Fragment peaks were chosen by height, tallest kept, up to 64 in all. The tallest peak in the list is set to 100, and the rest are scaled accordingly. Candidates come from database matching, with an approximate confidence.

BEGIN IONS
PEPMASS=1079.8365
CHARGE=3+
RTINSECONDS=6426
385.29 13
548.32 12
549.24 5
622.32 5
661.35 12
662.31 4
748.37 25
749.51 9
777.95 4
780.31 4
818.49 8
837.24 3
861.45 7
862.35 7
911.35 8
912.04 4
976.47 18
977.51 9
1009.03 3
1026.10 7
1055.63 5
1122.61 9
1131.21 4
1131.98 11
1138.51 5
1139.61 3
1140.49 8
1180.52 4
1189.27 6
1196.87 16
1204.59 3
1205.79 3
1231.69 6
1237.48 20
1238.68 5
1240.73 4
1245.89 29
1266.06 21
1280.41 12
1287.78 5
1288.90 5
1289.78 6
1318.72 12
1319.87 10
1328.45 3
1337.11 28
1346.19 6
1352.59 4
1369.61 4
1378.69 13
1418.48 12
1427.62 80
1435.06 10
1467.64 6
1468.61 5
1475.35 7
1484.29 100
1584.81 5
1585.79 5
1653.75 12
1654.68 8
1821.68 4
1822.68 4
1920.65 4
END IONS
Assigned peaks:
- 385.29: y3 +IPR
- 548.32: y4 +Y
- 661.35: y5 +L
- 748.37: y6 +S
- 861.45: y7 +L
- 976.47: y8 +D
- 1204.59: y10 +DI
- 1318.72: y11 +N
- 1584.81: y13 +S(ph)V
- 622.32: b3 +(tmt)-YTQ
- 780.31: b5 +GT
- 1138.51: b9
- 1237.48: b10 +V
- 1352.59: b11 +D
- 1467.64: b12 +D
- 777.95: b13 2+ +S
- 1653.75: b14 +V
- 1131.98: b19 2+
- 1189.27: b20 2+ +D
- 1245.89: b21 2+ +L
- 1427.62: b24 2+ +SLY
- 818.49: b14-H2O 2+
- 1026.10: b18-H3PO4 2+
- 1122.61: b19-H2O 2+
- 1140.49: b20-H3PO4 2+
- 1196.87: b21-H3PO4 2+
- 1435.06: b25-H3PO4 2+
- 1280.41: y23 2+ or b22-H2O 2+
- 549.24: y4 iso1
- 749.51: y6 iso1
- 977.51: y8 iso1
- 1139.61: b9 iso1
- 1238.68: b10 iso1
- 1319.87: y11 iso1
- 1468.61: b12 iso1
- 1654.68: b14 iso1
Peptide call: (tmt)-YTQGTGGDEVDDSVS(ph)VNDIDLSLYIPR
Confidence: 0.90
Competing matches: (tmt)-YTQGTGGDEVDDS(ph)VSVNDIDLSLYIPR - 0.10
The fragments leave the site open.
Modified residues: a TMT 6/10/11-plex tag on the N-terminus and phosphorylation on S15 | Calculated monoisotopic mass: 3236.4965 Da | Error: -2.7 ppm | Backbone bonds with an ion: 16 of 26 | Measured neutral mass: 3236.488 Da | Order not fixed by the main ion series: Y1-Q3, G4-T5, G6-E9, S15-V16, D18-I19, I25-R27

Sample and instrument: Material from Homo sapiens was analysed. Experimental condition: strain: HEK293T; material: cells; extract: phosphopeptide enrichment (Fe-NTA); fraction: 4. Protease: trypsin. The measurements used Orbitrap Fusion Lumos as the mass spectrometer and CID for fragmentation. Low-resolution MS/MS; allow 0.5 m/z on fragment masses.